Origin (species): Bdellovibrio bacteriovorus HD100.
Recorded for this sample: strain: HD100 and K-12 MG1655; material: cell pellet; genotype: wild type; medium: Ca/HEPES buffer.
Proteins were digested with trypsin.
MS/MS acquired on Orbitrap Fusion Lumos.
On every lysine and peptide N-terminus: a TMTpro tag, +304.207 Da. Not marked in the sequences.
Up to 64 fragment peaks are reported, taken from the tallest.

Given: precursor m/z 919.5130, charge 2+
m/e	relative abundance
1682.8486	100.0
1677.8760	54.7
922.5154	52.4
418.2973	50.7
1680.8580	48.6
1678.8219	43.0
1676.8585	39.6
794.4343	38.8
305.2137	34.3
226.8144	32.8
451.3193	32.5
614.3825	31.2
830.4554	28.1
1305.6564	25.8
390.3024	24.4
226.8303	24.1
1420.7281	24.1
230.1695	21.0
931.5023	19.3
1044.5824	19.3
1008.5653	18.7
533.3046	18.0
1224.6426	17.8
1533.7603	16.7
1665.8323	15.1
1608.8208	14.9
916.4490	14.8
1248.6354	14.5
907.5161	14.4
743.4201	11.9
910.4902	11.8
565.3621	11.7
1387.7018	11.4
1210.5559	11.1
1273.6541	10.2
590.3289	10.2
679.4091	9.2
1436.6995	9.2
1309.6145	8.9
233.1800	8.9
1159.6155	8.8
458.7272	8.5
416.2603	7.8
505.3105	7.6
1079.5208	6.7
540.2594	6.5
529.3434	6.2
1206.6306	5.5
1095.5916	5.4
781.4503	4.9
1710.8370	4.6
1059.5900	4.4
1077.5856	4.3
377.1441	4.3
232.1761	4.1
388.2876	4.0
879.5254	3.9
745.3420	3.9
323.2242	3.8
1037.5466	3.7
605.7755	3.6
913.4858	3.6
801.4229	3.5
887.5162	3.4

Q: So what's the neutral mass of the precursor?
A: Taking the proton mass 1.00728 off the m/z and then multiplying by 2 gives 1837.011 Da.

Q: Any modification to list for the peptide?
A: No modifications to list.

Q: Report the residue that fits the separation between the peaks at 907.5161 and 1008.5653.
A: Delta = 101.0492; match: threonine (T) (residue mass 101.0477).

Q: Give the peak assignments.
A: y1 (451.3193), y2 (614.3825), y3 (743.4201), y4 (830.4554), y5 (931.5023), y6 (1044.5824), y7 (1159.6155), y8 (1273.6541), y9 (1420.7281), b1 (418.2973), b2 (565.3621), b3 (679.4091), b4 (794.4343), b5 (907.5161), b6 (1008.5653), b7 (1095.5916), b8 (1224.6426), b9 (1387.7018), y5-H2O (913.4858), b7-H2O (1077.5856), b8-H2O (1206.6306), a1 (390.3024), a5 (879.5254), internal FND (377.1441), intact tag (305.2137)

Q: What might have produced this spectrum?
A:
- IFNDLTSEYK (very strong, 99%)

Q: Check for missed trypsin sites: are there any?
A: Zero.

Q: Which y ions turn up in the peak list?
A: y1, y2, y3, y4, y5, y6, y7, y8 and y9.